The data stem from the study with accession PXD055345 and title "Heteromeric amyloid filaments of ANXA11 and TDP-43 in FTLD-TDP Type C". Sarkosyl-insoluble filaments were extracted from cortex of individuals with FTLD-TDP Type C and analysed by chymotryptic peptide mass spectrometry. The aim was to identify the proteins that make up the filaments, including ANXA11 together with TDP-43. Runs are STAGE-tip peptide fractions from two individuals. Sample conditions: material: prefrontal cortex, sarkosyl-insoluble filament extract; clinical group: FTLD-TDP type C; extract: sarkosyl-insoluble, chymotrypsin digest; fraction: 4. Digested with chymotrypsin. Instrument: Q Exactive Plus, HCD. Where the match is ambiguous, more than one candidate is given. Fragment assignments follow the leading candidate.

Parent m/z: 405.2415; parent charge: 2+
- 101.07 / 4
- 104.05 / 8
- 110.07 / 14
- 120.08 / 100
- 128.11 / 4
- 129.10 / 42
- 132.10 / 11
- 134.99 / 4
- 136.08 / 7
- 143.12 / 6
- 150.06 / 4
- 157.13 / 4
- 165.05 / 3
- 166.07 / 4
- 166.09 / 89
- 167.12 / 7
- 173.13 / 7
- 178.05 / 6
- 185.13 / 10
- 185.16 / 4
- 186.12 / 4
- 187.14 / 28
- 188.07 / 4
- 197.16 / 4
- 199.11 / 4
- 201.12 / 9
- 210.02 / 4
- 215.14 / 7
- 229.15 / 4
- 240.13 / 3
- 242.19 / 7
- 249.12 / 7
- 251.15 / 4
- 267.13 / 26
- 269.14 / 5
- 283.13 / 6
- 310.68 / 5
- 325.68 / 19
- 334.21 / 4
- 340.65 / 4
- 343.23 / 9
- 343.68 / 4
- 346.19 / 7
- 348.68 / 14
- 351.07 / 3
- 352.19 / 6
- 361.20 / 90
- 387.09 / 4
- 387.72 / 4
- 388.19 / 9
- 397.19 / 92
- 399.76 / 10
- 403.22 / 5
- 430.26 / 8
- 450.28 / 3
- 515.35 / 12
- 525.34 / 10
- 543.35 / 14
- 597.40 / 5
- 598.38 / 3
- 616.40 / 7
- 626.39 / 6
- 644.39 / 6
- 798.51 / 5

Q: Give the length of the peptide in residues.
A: A total of 7 residues.

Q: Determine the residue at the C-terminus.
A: Phenylalanine [F].

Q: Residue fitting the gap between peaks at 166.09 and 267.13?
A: Spacing 101.04 -> threonine (T), residue mass 101.05.

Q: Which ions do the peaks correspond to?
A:
166.09  y1
267.13  y2
242.19  b2
343.23  b3
430.26  b4
543.35  b5
644.39  b6
249.12  y2-H2O
525.34  b5-H2O
626.39  b6-H2O
515.35  a5
616.40  a6
403.22  int(TSIT)
120.08  imm. F

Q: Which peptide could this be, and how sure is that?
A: KLTSITF
Estimated probability: 0.99
Competing matches: none in contention

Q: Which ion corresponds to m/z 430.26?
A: The peak at m/z 430.26 is b4: the first 4 residues (KLTS), charge 1+.